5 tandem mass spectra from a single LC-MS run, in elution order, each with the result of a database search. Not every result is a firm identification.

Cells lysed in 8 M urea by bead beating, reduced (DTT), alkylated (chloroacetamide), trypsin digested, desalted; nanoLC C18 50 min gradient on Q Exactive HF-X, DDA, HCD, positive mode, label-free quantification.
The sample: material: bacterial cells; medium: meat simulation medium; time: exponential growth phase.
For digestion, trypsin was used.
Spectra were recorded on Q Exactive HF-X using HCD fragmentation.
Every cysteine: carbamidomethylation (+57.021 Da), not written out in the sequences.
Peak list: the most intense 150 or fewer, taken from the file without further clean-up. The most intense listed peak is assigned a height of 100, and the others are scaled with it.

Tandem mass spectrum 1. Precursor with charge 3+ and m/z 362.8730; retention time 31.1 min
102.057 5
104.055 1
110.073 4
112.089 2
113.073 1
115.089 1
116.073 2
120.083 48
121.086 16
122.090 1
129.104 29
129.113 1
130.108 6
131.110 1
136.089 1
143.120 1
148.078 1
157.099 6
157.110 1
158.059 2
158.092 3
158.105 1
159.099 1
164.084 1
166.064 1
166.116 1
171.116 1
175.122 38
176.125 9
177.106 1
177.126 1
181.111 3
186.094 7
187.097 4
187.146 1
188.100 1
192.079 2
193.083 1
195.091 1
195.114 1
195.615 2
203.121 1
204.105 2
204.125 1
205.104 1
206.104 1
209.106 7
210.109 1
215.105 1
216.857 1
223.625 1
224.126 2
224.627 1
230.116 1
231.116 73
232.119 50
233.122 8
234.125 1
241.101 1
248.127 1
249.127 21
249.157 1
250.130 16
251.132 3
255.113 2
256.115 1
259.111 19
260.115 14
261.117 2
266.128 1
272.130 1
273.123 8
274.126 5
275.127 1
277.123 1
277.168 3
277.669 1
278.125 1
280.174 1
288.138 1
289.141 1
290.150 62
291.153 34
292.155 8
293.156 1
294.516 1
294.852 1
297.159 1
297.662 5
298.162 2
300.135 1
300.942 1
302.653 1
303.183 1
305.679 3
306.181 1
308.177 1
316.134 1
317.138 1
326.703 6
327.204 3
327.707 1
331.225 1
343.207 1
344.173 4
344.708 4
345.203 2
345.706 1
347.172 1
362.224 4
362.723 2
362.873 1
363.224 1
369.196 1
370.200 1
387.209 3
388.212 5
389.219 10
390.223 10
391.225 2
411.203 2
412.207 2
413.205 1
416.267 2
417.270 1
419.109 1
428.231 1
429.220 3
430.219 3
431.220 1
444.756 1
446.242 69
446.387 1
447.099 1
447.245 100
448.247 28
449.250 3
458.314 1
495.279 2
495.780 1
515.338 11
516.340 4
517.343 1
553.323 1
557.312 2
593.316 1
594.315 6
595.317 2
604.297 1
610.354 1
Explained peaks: 112.09 (Imm-R-NH3), 157.11 (y(1)-H2O), 158.09 (y(1)-NH3), 166.12 (y(2)^2), 171.12 (a(2)), 175.12 (y(1)), 176.13 (y(1) isotope), 177.13 (y(1) 2nd isotope), 280.17 (y(4)^2), 331.23 (y(2)), 362.87 (precursor^3), 429.22 (y(3)-NH3), 444.76 (y(7)^2), 495.28 (y(8)^2), 495.78 (y(8)^2 isotope)
Call: PTTIDIDRR, probability 50%; else anything else, probability 50%

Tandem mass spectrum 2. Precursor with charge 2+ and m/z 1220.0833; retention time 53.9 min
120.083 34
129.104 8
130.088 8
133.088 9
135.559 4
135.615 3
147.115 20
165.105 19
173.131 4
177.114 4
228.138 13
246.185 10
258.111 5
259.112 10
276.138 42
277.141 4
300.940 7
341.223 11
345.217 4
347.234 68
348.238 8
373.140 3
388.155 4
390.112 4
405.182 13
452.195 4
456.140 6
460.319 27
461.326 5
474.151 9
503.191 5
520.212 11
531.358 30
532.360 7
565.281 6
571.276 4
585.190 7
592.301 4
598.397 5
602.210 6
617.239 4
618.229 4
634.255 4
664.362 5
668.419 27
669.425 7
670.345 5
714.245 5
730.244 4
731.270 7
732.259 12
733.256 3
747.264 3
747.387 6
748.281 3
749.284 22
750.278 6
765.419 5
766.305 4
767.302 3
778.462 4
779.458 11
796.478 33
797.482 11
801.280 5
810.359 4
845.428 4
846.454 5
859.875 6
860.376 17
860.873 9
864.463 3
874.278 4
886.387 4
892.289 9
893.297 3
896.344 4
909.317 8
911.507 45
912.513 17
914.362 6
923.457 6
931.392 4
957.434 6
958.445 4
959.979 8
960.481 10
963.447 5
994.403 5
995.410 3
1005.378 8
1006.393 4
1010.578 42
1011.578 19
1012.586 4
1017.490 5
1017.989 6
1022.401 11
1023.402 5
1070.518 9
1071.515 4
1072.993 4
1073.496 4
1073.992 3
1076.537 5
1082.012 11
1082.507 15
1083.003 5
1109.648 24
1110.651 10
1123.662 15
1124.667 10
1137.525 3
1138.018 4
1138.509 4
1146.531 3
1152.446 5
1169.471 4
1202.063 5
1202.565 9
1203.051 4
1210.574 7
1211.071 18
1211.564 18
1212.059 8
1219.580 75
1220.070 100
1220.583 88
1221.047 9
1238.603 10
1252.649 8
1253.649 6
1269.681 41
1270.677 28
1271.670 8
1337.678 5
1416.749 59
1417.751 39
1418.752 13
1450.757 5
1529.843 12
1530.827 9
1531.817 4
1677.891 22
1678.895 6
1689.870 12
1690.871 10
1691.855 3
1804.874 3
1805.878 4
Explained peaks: 120.08 (Imm-F), 129.10 (y(1)-H2O), 130.09 (y(1)-NH3), 147.12 (y(1)), 246.19 (y(2)), 258.11 (internal QE), 259.11 (b(2)-NH3), 276.14 (b(2)), 277.14 (b(2) isotope), 347.23 (y(3)), 348.24 (y(3) isotope), 373.14 (internal QED), 388.16 (b(3)-NH3), 390.11 (internal NDC), 405.18 (b(3)), 452.20 (internal DQHA), 460.32 (y(4)), 461.33 (y(4) isotope), 474.15 (internal EDND), 520.21 (b(4)), 531.36 (y(5)), 532.36 (y(5) isotope), 634.26 (b(5)), 668.42 (y(6)), 669.43 (y(6) isotope), 731.27 (b(6)-H2O), 732.26 (b(6)-NH3), 733.26 (b(6)-NH3 isotope), 749.28 (b(6)), 765.42 (y(13)^2), 778.46 (y(7)-H2O), 779.46 (y(7)-NH3), 796.48 (y(7)), 797.48 (y(7) isotope), 892.29 (b(7)-NH3), 893.30 (b(7)-NH3 isotope), 909.32 (b(7)), 911.51 (y(8)), 912.51 (y(8) isotope), 959.98 (y(16)^2), 960.48 (y(16)^2 isotope), 994.40 (a(8)), 995.41 (a(8) isotope), 1005.38 (b(8)-NH3), 1010.58 (y(9)), 1011.58 (y(9) isotope), 1012.59 (y(9) 2nd isotope), 1017.49 (y(17)^2), 1017.99 (y(17)^2 isotope), 1022.40 (b(8)), 1023.40 (b(8) isotope), 1082.01 (y(18)^2), 1082.51 (y(18)^2 isotope), 1083.00 (y(18)^2 2nd isotope), 1109.65 (y(10)), 1110.65 (y(10) isotope), 1137.53 (b(19)-H2O^2), 1138.02 (b(19)-H2O^2 isotope), 1146.53 (b(19)^2), 1152.45 (b(9)-NH3), 1169.47 (b(9)), 1210.57 (precursor-H2O^2), 1211.07 (precursor-NH3^2), 1211.56 (precursor-NH3^2 isotope), 1212.06 (precursor-NH3^2 2nd isotope), 1219.58 (precursor^2), 1252.65 (y(11)-NH3), 1253.65 (y(11)-NH3 isotope), 1269.68 (y(11)), 1270.68 (y(11) isotope), 1271.67 (y(11) 2nd isotope), 1416.75 (y(12)), 1417.75 (y(12) isotope), 1418.75 (y(12) 2nd isotope), 1529.84 (y(13)), 1689.87 (y(14)), 1690.87 (y(14) isotope)
Call: FQEDNDCIFCVVDQHAITVK as its M+1 isotope, probability 99%
Modified residues: only the fixed ones
Molecular formula: C105H160N28O35S2
Source protein: Tryptophan--tRNA ligase (trpS, A0A1D2LWH5)

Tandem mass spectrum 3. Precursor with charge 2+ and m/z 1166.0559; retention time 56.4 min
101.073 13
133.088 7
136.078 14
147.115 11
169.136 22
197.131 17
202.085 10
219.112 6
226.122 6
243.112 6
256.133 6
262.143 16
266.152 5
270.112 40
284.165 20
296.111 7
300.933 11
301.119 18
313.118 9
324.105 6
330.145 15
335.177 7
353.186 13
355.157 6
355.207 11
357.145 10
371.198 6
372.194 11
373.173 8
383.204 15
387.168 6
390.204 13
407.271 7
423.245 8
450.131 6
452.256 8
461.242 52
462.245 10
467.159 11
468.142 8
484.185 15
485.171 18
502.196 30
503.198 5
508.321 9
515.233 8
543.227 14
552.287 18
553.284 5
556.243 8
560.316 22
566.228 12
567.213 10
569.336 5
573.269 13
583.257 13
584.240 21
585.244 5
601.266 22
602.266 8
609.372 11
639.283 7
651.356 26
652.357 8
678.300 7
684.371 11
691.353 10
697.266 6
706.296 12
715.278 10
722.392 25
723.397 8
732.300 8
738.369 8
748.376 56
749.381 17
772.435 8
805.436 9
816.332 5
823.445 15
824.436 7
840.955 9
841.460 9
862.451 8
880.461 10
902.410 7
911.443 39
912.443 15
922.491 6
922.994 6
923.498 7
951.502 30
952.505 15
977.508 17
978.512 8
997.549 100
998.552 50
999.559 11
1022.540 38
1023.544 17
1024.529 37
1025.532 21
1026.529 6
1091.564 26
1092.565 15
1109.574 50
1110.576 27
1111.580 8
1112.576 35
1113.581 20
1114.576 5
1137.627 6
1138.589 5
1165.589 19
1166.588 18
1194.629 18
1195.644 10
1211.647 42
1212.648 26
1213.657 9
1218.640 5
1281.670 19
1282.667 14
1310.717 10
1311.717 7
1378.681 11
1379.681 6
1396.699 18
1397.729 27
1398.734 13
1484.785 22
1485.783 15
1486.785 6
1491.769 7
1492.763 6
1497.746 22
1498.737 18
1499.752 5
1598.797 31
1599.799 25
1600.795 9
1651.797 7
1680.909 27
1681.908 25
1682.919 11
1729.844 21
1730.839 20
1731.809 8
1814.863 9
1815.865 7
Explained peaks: 101.07 (Imm-Q), 136.08 (Imm-Y), 147.12 (y(1)), 202.09 (b(2)), 262.14 (y(2)), 301.12 (internal QGD), 313.12 (b(3)-NH3), 330.15 (b(3)), 372.19 (y(3)-H2O), 373.17 (y(3)-NH3), 387.17 (b(4)), 390.20 (y(3)), 461.24 (y(4)), 462.25 (y(4) isotope), 484.19 (b(5)-H2O), 485.17 (b(5)-NH3), 502.20 (b(5)), 503.20 (b(5) isotope), 560.32 (y(5)), 573.27 (a(6)), 583.26 (b(6)-H2O), 584.24 (b(6)-NH3), 585.24 (b(6)-NH3 isotope), 601.27 (b(6)), 602.27 (b(6) isotope), 691.35 (y(6)), 715.28 (b(7)-NH3), 748.38 (y(7)), 749.38 (y(7) isotope), 816.33 (b(8)-NH3), 911.44 (y(8)), 912.44 (y(8) isotope), 1024.53 (y(9)), 1025.53 (y(9) isotope), 1026.53 (y(9) 2nd isotope), 1194.63 (y(11)), 1281.67 (y(12)), 1282.67 (y(12) isotope), 1378.68 (y(13)-H2O), 1379.68 (y(13)-H2O isotope), 1396.70 (y(13)), 1497.75 (y(14)), 1498.74 (y(14) isotope), 1499.75 (y(14) 2nd isotope), 1598.80 (y(15)), 1599.80 (y(15) isotope), 1600.80 (y(15) 2nd isotope), 1729.84 (y(16)), 1730.84 (y(16) isotope)
Call: SNQGDVMTTDSGILYGMVAQDK as its M+1 isotope, probability 99%
Modified residues: none
Molecular formula: C96H156N26O37S2

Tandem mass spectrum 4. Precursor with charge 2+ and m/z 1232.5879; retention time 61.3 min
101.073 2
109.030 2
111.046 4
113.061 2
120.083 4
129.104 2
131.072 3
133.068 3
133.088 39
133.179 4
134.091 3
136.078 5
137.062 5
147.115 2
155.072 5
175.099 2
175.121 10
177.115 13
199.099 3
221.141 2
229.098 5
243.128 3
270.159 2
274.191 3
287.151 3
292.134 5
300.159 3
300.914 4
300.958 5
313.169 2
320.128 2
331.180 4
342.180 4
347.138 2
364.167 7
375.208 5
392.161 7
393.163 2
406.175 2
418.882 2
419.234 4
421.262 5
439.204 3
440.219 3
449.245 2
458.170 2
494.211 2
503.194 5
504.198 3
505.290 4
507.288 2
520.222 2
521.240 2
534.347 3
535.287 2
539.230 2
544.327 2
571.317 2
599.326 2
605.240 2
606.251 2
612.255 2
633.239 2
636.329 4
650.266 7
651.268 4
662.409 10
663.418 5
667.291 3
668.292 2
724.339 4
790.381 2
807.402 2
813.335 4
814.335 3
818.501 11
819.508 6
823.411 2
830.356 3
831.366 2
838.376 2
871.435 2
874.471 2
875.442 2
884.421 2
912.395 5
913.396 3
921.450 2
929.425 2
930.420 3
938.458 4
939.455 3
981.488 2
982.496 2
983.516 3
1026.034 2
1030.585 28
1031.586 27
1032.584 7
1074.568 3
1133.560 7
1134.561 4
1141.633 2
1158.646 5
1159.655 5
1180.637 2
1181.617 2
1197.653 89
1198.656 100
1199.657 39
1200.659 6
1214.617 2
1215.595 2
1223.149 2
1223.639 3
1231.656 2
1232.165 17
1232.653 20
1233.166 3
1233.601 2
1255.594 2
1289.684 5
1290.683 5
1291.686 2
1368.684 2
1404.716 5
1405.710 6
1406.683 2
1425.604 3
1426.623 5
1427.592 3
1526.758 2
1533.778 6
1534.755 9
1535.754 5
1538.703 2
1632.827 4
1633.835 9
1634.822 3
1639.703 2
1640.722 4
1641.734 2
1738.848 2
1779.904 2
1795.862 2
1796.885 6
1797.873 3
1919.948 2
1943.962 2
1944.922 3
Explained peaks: 101.07 (Imm-Q), 120.08 (Imm-F), 136.08 (Imm-Y), 175.12 (y(1)), 229.10 (b(3)), 274.19 (y(2)), 364.17 (a(4)), 392.16 (b(4)), 393.16 (b(4) isotope), 406.18 (internal NYQ), 421.26 (y(3)), 439.20 (internal YQF), 503.19 (b(5)-NH3), 504.20 (b(5)-NH3 isotope), 520.22 (b(5)), 534.35 (y(4)), 571.32 (y(11)-NH3^2), 650.27 (b(6)-NH3), 651.27 (b(6)-NH3 isotope), 662.41 (y(6)), 663.42 (y(6) isotope), 667.29 (b(6)), 668.29 (b(6) isotope), 813.34 (b(7)-NH3), 814.34 (b(7)-NH3 isotope), 818.50 (y(8)), 819.51 (y(8) isotope), 830.36 (b(7)), 831.37 (b(7) isotope), 912.40 (b(8)-NH3), 913.40 (b(8)-NH3 isotope), 929.43 (b(8)), 930.42 (b(8) isotope), 1030.59 (y(10)), 1031.59 (y(10) isotope), 1032.58 (y(10) 2nd isotope), 1158.65 (y(11)), 1159.66 (y(11) isotope), 1289.68 (y(12)), 1290.68 (y(12) isotope), 1291.69 (y(12) 2nd isotope), 1404.72 (y(13)), 1405.71 (y(13) isotope), 1632.83 (y(15)), 1633.84 (y(15) isotope)
Call: GGNYQFYVEDMQPDGVGALFVR as its M+2 isotope, probability 90%
Modified residues: none
Molecular formula: C111H160N28O34S
Source protein: Exodeoxyribonuclease 7 large subunit (xseA, A0A291KHF5)

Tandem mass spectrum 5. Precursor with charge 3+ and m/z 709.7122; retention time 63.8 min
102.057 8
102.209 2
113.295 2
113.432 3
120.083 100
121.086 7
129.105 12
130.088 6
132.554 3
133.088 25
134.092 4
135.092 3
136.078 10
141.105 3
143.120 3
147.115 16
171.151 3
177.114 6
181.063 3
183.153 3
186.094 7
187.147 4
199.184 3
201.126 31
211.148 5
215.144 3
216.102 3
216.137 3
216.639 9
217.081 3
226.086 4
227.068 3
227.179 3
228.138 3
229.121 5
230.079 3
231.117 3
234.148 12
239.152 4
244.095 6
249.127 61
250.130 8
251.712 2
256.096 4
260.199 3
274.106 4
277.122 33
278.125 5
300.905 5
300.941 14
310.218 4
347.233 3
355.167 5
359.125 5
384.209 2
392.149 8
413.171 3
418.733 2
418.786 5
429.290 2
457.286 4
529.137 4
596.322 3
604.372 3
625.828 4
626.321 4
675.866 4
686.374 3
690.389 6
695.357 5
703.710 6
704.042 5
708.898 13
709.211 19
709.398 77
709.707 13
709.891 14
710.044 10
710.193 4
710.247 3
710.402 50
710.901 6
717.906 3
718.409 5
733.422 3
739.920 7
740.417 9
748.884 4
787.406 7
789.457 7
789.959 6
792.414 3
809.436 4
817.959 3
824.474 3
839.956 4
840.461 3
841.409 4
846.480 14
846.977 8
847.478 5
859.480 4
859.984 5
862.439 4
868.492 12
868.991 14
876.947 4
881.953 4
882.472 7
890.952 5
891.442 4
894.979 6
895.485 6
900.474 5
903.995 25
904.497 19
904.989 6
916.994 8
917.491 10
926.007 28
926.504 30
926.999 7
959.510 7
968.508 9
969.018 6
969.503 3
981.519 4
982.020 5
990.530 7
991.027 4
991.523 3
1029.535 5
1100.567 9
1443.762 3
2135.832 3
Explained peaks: nothing assigned
Call: no confident match